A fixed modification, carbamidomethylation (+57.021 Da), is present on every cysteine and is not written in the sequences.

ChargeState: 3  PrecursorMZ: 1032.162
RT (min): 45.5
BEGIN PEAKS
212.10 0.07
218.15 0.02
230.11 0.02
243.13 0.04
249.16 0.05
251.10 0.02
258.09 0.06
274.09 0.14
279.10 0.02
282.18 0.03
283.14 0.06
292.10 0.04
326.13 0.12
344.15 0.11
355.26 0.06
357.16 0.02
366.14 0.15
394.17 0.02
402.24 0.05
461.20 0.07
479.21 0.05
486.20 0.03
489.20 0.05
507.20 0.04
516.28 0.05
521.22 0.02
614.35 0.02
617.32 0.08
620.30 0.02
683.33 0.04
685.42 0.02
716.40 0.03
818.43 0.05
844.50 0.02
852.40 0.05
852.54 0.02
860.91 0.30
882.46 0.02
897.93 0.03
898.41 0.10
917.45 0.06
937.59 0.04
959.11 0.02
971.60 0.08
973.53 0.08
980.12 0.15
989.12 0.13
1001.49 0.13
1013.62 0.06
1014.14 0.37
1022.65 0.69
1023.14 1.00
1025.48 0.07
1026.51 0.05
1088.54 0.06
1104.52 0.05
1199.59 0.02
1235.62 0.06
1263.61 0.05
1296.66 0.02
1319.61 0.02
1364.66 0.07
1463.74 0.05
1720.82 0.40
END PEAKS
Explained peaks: {"212.10": "GGP internal", "282.18": "PAL internal", "283.14": "NPA internal", "326.13": "b3-H2O", "344.15": "b3", "357.16": "PCV internal", "402.24": "y4", "479.21": "a4", "486.20": "PCVE internal", "489.20": "b4-H2O", "507.20": "b4", "516.28": "y6", "521.22": "DYLE internal", "617.32": "y7", "620.30": "b5", "716.40": "y8", "844.50": "y9", "852.40": "y16-NH3++", "860.91": "y16++", "917.45": "y17++", "973.53": "y10", "1001.49": "y19++", "1088.54": "y11", "1235.62": "y12", "1364.66": "y13", "1463.74": "y14", "1720.82": "y16"}
Assignment: EVDYLETQNPALPCVEFDEKVTGGPGTK isolated at M+1
Confidence in the match: strong
Monoisotopic mass: 3092.4648 Da; Share of listed intensity explained: 35%; Bonds covered: 16 of 27; Source protein: Olfactomedin-like protein 3 (OLFML3, Q9NRN5); Location: 93-120; Stretches of unproven order: E1-D3, E6-N9, P10-A11, P13-C14, P25-K28

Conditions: Material from Homo sapiens was analysed. Conditions of this sample: strain: primary adipose-derived stem cells; medium: StemPro E8 serum- and albumin-free medium; time: 24 h preconditioning; method: nanoUPLC C18 reversed phase, Q Exactive Plus, positive mode, label-free. Proteolysis: trypsin. Fragmentation technique: HCD.